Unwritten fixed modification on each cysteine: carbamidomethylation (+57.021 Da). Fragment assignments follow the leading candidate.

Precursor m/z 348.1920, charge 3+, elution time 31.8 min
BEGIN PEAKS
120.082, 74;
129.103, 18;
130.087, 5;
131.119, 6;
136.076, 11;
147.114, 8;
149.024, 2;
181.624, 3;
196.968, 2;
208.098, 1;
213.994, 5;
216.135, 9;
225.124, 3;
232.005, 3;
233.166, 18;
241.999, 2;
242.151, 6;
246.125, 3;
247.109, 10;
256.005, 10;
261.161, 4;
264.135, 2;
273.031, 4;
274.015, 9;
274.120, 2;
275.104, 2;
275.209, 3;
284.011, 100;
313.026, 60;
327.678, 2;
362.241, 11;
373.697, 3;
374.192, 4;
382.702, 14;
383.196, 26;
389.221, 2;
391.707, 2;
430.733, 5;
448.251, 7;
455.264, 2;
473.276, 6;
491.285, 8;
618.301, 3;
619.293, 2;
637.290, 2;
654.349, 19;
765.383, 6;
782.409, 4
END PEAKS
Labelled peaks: 147.11: y1 +K, 275.21: y2 +K, 362.24: y3 +S, 181.62: y3++, 491.29: y4 +E, 654.35: y5 +Y, 327.68: y5++, 782.41: y6 +Q, 391.71: y6++, 448.25: y7++ +L, 261.16: b2 +FL, 389.22: b3 +Q, 129.10: y1-H2O, 130.09: y1-NH3, 473.28: y4-H2O, 765.38: y6-NH3, 382.70: y6-H2O++, 383.20: y6-NH3++, 233.17: a2, 216.14: internal SK, 242.15: internal LQ, 120.08: F immonium, 136.08: Y immonium
Peptide candidates:
#1 FLQYESKK, 0.99
Chemical formula: C49H75N11O14 | Theoretical neutral mass: 1041.5495 Da | Intensity explained: 52% | Bonds covered: 7 of 7 | From protein: Cyclin-dependent kinase 17 (CDK17, Q00537) | Protein positions: 453-460 | Neutral mass: 1041.554 Da

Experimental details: The sample was taken from Homo sapiens. The digestion used trypsin. Fragmentation: HCD.